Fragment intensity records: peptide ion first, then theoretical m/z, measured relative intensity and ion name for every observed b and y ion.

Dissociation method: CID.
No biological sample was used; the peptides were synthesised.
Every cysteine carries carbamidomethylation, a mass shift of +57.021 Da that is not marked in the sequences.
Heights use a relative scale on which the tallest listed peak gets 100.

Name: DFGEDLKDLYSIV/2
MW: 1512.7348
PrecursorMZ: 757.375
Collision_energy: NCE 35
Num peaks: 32
231.170 8 y2
263.103 3 b2
318.202 15 y3
320.124 2 b3
403.190 1 b7^2+
419.239 1 y7^2+
449.167 11 b4
460.703 1 b8^2+
475.781 1 y8^2+
481.266 22 y4
517.245 3 b9^2+
564.194 10 b5
594.350 29 y5
597.816 2 y10^2+
598.777 26 b10^2+
626.327 7 y11^2+
642.293 77 b11^2+
677.278 51 b6
698.835 84 b12^2+
709.377 6 y6
805.373 33 b7
837.472 23 y7
920.400 7 b8
950.556 9 y8
1033.484 69 b9
1065.583 14 y9
1194.625 2 y10
1196.547 100 b10
1251.647 13 y11
1283.579 86 b11
1396.663 5 b12
1398.715 1 y12

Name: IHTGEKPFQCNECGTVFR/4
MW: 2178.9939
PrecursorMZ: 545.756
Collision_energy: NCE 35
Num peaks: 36
175.119 3 y1
222.790 1 b6^3+
251.150 32 b2
261.655 1 y4^2+
290.166 3 y5^2+
304.164 2 b8^3+
322.187 27 y2
333.682 4 b6^2+
346.850 4 b9^3+
352.198 7 b3
370.181 26 y6^2+
382.208 1 b7^2+
400.194 6 b10^3+
409.219 1 b4
421.256 23 y3
434.703 7 y7^2+
438.208 11 b11^3+
481.222 97 b12^3+
519.772 24 b9^2+
522.303 43 y4
534.566 48 b13^3+
538.262 30 b5
579.325 56 y5
591.268 5 y14^3+
643.958 1 y16^3+
656.809 49 b11^2+
666.357 3 b6
689.644 2 y17^3+
721.330 100 b12^2+
739.356 21 y6
801.345 18 b13^2+
821.877 2 y13^2+
829.856 14 b14^2+
880.380 11 b15^2+
886.398 1 y14^2+
1003.448 1 b17^2+

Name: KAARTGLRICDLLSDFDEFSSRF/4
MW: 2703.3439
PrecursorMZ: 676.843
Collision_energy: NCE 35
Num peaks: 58
200.139 1 b2
205.113 1 y3^2+
214.142 1 b4^2+
233.482 1 b7^3+
271.176 1 b3
293.177 1 b6^2+
322.164 11 y5^2+
322.187 11 y2
323.210 1 b9^3+
376.554 1 b10^3+
386.685 2 y6^2+
409.219 20 y3
427.278 1 b4
444.198 4 y7^2+
452.591 2 b12^3+
484.312 1 b9^2+
490.285 7 b13^3+
496.251 59 y4
517.733 4 y8^2+
519.296 5 b14^3+
528.325 1 b5
557.638 18 b15^3+
564.327 1 b10^2+
575.246 1 y9^2+
585.347 1 b6
606.661 20 b16^3+
618.762 2 y10^2+
621.840 8 b11^2+
643.320 44 y5
669.647 1 y16^3+
698.431 1 b7
707.342 1 y17^3+
726.349 2 y18^3+
731.846 5 y12^2+
734.924 23 b13^2+
737.041 100 b19^3+
766.051 18 b20^3+
772.362 15 y6
778.440 7 b14^2+
789.360 8 y13^2+
835.954 38 b15^2+
854.532 1 b8
859.424 3 y22^3+
869.375 4 y14^2+
887.389 13 y7
909.488 25 b16^2+
967.002 33 b17^2+
1031.523 34 b18^2+
1034.458 2 y8
1060.510 1 y17^2+
1105.057 1 b19^2+
1127.647 1 b10
1139.544 1 y19^2+
1149.485 1 y9
1192.089 1 b21^2+
1236.517 1 y10
1349.601 1 y11
1462.685 1 y12

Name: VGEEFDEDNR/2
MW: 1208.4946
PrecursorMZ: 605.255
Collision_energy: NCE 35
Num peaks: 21
175.119 2 y1
286.140 11 b3
289.162 31 y2
324.633 1 y5^2+
398.167 6 y6^2+
404.189 20 y3
415.182 27 b4
462.688 1 y7^2+
527.210 9 y8^2+
533.231 33 y4
555.720 15 y9^2+
562.251 20 b5
648.258 82 y5
677.278 15 b6
795.327 100 y6
806.320 6 b7
921.347 35 b8
924.369 47 y7
1035.390 4 b9
1053.412 9 y8
1110.433 22 y9

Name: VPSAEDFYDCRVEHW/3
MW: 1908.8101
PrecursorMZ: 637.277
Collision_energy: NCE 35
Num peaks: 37
197.128 4 b2
205.097 4 y1
236.103 1 y3^2+
284.160 1 b3
342.156 8 y2
355.198 2 b4
363.688 1 y5^2+
443.703 52 y6^2+
471.199 1 y3
484.240 2 b5
501.217 4 y7^2+
570.267 1 y4
582.748 4 y8^2+
599.267 11 b6
656.282 19 y9^2+
670.782 2 b11^2+
713.796 14 y10^2+
720.317 2 b12^2+
726.368 1 y5
746.336 5 b7
778.317 33 y11^2+
784.838 6 b13^2+
813.836 23 y12^2+
853.367 61 b14^2+
857.352 100 y13^2+
886.399 5 y6
905.878 36 y14^2+
909.399 1 b8
1001.426 2 y7
1024.426 19 b9
1164.489 1 y8
1184.456 1 b10
1311.557 1 y9
1340.558 1 b11
1426.584 1 y10
1439.626 1 b12
1568.669 1 b13

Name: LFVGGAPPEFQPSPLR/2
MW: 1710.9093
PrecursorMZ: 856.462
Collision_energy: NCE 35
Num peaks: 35
261.160 1 b2
288.203 1 y2
360.228 1 b3
385.256 1 y3
417.250 1 b4
472.288 2 y4
474.271 1 b5
487.259 1 y8^2+
535.785 1 y9^2+
545.308 31 b6
569.341 15 y5
584.311 25 y10^2+
619.830 1 y11^2+
642.361 2 b7
648.341 1 y12^2+
676.852 8 y13^2+
697.399 6 y6
726.386 19 y14^2+
739.414 1 b8
799.920 1 y15^2+
844.468 3 y7
868.456 1 b9
973.510 1 y8
1015.525 5 b10
1070.563 5 y9
1143.583 10 b11
1167.616 100 y10
1238.653 3 y11
1240.636 1 b12
1295.674 4 y12
1327.668 2 b13
1352.696 6 y13
1424.721 1 b14
1451.764 1 y14
1537.805 1 b15

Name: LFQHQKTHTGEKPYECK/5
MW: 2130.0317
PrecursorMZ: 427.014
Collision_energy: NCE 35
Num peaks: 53
147.113 1 y1
154.075 1 y2^2+
261.160 3 b2
261.482 3 b6^3+
263.642 1 b4^2+
275.471 1 y6^3+
295.164 1 b7^3+
307.143 2 y2
318.485 1 y7^3+
327.672 1 b5^2+
340.851 1 b8^3+
348.655 3 y5^2+
371.174 4 y9^3+
374.533 1 b9^3+
389.218 1 b3
393.540 2 b10^3+
412.702 1 y6^2+
416.861 1 y10^3+
436.555 3 b11^3+
442.243 1 b7^2+
450.543 1 y11^3+
477.223 1 y7^2+
479.253 1 b12^3+
493.242 1 y12^3+
505.734 100 y8^2+
510.772 3 b8^2+
511.604 2 b13^3+
526.277 1 b4
535.928 2 y13^3+
556.258 2 y9^2+
561.296 1 b9^2+
565.958 1 b14^3+
581.614 6 y14^3+
589.807 1 b10^2+
599.249 1 y4
608.972 1 b15^3+
624.788 1 y10^2+
654.328 1 b11^2+
654.336 1 b5
662.316 1 b16^3+
673.323 1 y16^3+
675.311 1 y11^2+
696.302 1 y5
739.359 1 y12^2+
766.902 1 b13^2+
782.431 1 b6
803.388 1 y13^2+
824.397 1 y6
848.434 1 b14^2+
883.478 1 b7
992.970 1 b16^2+
1010.461 1 y8
1111.509 1 y9